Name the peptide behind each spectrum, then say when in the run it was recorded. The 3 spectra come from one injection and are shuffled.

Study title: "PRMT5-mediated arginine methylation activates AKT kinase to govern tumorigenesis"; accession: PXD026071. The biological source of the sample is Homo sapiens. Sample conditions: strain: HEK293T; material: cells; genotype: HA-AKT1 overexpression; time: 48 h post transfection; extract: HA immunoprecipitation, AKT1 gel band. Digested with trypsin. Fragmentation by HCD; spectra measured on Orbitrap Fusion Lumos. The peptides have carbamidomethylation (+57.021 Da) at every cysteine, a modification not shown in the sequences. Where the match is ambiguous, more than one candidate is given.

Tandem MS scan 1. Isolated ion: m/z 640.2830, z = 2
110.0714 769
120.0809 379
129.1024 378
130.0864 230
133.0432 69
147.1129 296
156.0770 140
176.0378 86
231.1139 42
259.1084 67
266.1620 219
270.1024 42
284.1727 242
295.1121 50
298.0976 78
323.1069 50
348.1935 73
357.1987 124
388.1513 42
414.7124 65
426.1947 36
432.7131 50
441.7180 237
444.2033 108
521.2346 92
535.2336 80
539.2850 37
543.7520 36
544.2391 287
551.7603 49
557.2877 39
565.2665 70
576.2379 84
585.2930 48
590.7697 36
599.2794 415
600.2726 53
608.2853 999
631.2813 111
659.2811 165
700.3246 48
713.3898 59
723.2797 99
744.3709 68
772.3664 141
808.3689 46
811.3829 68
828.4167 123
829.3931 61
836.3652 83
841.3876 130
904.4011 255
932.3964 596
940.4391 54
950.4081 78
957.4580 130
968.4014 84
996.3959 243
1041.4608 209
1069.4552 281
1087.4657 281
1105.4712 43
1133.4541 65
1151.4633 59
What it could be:
#1 (+27.99)-M(+15.99)FEDRLCHK	0.90
Marked peaks:
147.1129 y1
284.1727 y2
444.2033 y3
557.2877 y4
713.3898 y5
357.1987 y5²⁺
828.4167 y6
414.7124 y6²⁺
957.4580 y7
176.0378 b1
323.1069 b2
723.2797 b5
836.3652 b6
996.3959 b7
1133.4541 b8
129.1024 y1-H2O
130.0864 y1-NH3
266.1620 y2-H2O
426.1947 y3-H2O
811.3829 y6-NH3
940.4391 y7-NH3
259.1084 b2-CH4SO
388.1513 b3-CH4SO
659.2811 b5-CH4SO
772.3664 b6-CH4SO
932.3964 b7-CH4SO
1069.4552 b8-CH4SO
295.1121 a2
808.3689 a6
968.4014 a7
608.2853 parent-CH4SO²⁺
631.2813 parent-H2O²⁺
110.0714 imm(H)
120.0809 imm(F)
133.0432 imm(C(cam))
Retention time: 48.9 min

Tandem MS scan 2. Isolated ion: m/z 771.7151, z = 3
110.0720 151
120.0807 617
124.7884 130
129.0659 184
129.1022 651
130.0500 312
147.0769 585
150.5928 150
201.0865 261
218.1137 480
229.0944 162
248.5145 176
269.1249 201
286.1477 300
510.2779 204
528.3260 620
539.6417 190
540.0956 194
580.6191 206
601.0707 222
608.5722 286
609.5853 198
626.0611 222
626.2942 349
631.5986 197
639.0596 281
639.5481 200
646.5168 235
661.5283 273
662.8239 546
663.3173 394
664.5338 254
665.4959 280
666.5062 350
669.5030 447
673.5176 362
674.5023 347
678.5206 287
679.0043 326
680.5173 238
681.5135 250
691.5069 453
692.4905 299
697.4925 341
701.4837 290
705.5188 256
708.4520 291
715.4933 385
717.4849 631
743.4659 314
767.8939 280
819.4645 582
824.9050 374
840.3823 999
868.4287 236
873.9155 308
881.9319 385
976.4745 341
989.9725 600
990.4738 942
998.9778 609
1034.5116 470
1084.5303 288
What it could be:
#1 ERPQDVDQREAPLNNFSVAQ	0.99
Marked peaks:
147.0769 y1
218.1137 y2
286.1477 b2
626.2942 b5
840.3823 b7
662.8239 b11²⁺
767.8939 b13²⁺
824.9050 b14²⁺
881.9319 b15²⁺
998.9778 b17²⁺
129.0659 y1-H2O
130.0500 y1-NH3
201.0865 y2-NH3
269.1249 b2-NH3
989.9725 b17-H2O²⁺
990.4738 b17-NH3²⁺
120.0807 imm(F)
Retention time: 75.9 min

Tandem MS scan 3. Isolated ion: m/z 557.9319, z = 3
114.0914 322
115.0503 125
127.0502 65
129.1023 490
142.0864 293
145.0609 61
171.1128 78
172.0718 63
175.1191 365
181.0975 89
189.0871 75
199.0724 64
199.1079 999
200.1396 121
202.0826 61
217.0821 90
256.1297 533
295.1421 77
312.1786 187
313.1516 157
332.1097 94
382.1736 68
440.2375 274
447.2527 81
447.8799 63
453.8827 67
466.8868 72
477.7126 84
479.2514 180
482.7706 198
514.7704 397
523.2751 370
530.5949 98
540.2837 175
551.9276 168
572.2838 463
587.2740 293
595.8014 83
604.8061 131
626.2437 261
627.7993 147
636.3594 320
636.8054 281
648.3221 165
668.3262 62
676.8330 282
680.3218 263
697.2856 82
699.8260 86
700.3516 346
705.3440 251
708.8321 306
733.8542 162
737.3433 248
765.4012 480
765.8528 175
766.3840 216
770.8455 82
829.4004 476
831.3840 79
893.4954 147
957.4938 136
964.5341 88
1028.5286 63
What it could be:
#1 (+27.99)-LGGGSEDAKEIM(+15.99)QHR	0.90
Marked peaks:
175.1191 y1
312.1786 y2
440.2375 y3
587.2740 y4
700.3516 y5
829.4004 y6
957.4938 y7
479.2514 y7²⁺
1028.5286 y8
514.7704 y8²⁺
572.2838 y9²⁺
636.8054 y10²⁺
680.3218 y11²⁺
708.8321 y12²⁺
737.3433 y13²⁺
765.8528 y14²⁺
142.0864 b1
199.1079 b2
256.1297 b3
313.1516 b4
523.2751 y4-CH4SO
636.3594 y5-CH4SO
765.4012 y6-CH4SO
893.4954 y7-CH4SO
447.2527 y7-CH4SO²⁺
964.5341 y8-CH4SO
482.7706 y8-CH4SO²⁺
540.2837 y9-CH4SO²⁺
604.8061 y10-CH4SO²⁺
627.7993 y10-H2O²⁺
648.3221 y11-CH4SO²⁺
676.8330 y12-CH4SO²⁺
699.8260 y12-H2O²⁺
705.3440 y13-CH4SO²⁺
733.8542 y14-CH4SO²⁺
181.0975 b2-H2O
295.1421 b4-H2O
382.1736 b5-H2O
626.2437 b7-H2O
697.2856 b8-H2O
477.7126 b10-H2O²⁺
114.0914 a1
171.1128 a2
551.9276 parent-H2O³⁺
115.0503 internal GG
127.0502 internal GS-H2O
145.0609 internal GS
172.0718 internal GGG
189.0871 internal SE-CO
199.0724 internal SE-H2O
200.1396 internal AK
202.0826 internal GGS
217.0821 internal SE
332.1097 internal SED
Retention time: 52.2 min